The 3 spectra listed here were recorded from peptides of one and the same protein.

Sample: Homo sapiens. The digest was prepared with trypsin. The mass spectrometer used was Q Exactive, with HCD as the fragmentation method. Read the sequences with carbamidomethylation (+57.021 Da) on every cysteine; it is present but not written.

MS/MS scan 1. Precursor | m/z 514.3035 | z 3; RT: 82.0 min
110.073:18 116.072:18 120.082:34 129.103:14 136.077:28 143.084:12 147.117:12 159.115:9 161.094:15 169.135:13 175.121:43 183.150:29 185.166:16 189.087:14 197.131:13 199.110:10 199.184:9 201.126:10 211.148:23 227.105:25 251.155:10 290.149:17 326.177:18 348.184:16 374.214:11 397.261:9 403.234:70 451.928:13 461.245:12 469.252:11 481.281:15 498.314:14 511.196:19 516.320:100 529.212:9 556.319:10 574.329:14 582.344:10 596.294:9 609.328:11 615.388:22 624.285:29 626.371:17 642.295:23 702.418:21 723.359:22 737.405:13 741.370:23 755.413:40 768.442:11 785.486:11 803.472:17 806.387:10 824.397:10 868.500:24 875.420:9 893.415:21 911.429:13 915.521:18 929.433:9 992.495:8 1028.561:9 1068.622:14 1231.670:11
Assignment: VPLYSLLEQTHLK (firm, 99%)
Explained peaks:
110.07 imm(H)
129.10 y1-H2O+
136.08 imm(Y)
147.12 y1+
169.14 a2+
197.13 b2+
374.21 internal-PLY
397.26 y3+
461.25 internal-PLYS
481.28 y4-NH3+
498.31 y4+
574.33 internal-PLYSL
626.37 y5+
737.41 y6-H2O+
755.41 y6+
868.50 y7+
915.52 b8+
1068.62 y9+
1231.67 y10+

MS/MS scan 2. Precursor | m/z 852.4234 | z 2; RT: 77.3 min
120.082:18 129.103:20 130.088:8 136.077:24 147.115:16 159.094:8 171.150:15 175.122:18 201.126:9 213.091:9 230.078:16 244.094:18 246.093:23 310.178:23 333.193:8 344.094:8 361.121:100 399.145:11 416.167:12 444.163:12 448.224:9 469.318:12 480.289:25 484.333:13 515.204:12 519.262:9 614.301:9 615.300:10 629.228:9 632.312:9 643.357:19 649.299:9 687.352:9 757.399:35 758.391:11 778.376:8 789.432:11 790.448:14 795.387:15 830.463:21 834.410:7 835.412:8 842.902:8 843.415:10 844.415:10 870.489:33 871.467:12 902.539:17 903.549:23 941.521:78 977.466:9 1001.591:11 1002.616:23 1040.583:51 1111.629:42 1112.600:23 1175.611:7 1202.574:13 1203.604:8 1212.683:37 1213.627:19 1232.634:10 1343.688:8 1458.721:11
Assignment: MNDMTAVALNYGIYK (firm, 99%)
Explained peaks:
129.10 y1-H2O+
130.09 y1-NH3+
136.08 imm(Y)
147.12 y1+
230.08 internal-ND
246.09 b2+
310.18 y2+
344.09 b3-NH3+
361.12 b3+
448.22 internal-LNYG
480.29 y4+
643.36 y5+
757.40 y6+
778.38 y14-NH3++
843.42 prec-H2O++
870.49 y7+
941.52 y8+
1040.58 y9+
1111.63 y10+
1212.68 y11+
1343.69 y12+
1458.72 y13+

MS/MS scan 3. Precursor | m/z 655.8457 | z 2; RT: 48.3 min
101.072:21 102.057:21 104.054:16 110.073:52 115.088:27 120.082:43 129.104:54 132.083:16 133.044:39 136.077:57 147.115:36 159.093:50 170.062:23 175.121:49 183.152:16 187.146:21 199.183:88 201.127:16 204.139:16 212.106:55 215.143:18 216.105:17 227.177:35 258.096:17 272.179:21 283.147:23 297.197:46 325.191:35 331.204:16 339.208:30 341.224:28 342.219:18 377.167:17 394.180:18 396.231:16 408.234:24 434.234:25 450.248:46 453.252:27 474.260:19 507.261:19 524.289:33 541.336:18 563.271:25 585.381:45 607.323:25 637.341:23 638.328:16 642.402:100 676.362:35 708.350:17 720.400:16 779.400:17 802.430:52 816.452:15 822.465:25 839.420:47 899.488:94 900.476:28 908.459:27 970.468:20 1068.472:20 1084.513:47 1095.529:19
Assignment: LLNMYIETEGK (firm, 99%)
Explained peaks:
102.06 imm(E)
104.05 imm(M)
129.10 y1-H2O+
136.08 imm(Y)
147.12 y1+
199.18 a2+
204.14 y2+
227.18 b2+
341.22 b3+
434.23 y4+
563.27 y5+
676.36 y6+
839.42 y7+
970.47 y8+
1084.51 y9+

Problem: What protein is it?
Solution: Heat shock protein 105 kDa (HSPH1, Q92598).

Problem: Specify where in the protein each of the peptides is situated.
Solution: MNDMTAVALNYGIYK (171-185), VPLYSLLEQTHLK (319-331), LLNMYIETEGK (610-620).

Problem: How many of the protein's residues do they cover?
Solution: 39 of 858 amino acid residues (5%).